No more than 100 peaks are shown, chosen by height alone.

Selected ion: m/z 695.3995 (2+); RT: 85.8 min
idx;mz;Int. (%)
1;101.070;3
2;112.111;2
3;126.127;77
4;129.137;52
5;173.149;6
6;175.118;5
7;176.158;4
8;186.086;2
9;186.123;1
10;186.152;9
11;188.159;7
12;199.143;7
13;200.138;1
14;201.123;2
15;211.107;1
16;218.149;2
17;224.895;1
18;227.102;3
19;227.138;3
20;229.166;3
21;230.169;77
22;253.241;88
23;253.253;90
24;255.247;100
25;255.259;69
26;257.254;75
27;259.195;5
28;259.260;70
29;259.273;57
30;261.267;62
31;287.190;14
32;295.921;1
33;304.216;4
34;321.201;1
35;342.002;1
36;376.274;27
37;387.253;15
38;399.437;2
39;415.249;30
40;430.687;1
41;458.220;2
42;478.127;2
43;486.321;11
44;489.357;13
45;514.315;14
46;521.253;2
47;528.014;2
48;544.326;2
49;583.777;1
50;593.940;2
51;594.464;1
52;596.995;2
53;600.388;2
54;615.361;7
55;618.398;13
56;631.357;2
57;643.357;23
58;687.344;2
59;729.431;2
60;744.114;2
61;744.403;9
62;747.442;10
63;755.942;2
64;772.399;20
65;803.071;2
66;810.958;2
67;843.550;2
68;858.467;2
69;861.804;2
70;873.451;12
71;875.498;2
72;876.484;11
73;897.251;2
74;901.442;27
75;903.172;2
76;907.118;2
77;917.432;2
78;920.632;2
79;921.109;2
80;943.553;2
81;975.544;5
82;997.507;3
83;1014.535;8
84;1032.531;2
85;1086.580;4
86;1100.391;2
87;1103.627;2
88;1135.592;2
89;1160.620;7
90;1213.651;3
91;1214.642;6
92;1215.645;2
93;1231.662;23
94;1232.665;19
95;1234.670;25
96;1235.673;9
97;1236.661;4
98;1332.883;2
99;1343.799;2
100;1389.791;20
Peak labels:
y1: 376.27
y2: 489.36
y3: 618.40
y4: 747.44
y5: 876.48
y6: 975.54
b1: 287.19
b2: 415.25
b3: 514.32
b4: 643.36
b5: 772.40
b6: 901.44
y3-H2O: 600.39
y4-H2O: 729.43
y5-H2O: 858.47
y7-NH3: 1086.58
b7-NH3: 997.51
a1: 259.20
a2: 387.25
a3: 486.32
a4: 615.36
a5: 744.40
a6: 873.45
p: 1389.79
imm(Q): 101.07
tag ion: 230.17
tag reporter: 126.13
tag reporter: 129.14
Interpretation: [+229.1629]-GQVEEELK[+229.1629] [very strong, 99%]
PTMs: a TMT 6/10/11-plex tag on the N-terminus and a TMT 6/10/11-plex tag on K8
Calculated monoisotopic mass: 1388.7917 Da
Intensity explained: 37%
Backbone bonds with an ion: 7 of 7
Measured neutral mass: 1388.784 Da

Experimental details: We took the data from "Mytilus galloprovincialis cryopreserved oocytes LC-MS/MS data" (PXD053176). The sample derives from Mytilus galloprovincialis. Conditions of this sample: material: oocytes; multiplexed conditions: seawater control, DMSO 1.5 M, ethylene glycol 1.5 M, each cryoprotectant with flash freezing or monitored slow freezing; fraction: 1. Digest: trypsin. The experiment used LTQ Orbitrap Elite as its mass spectrometer.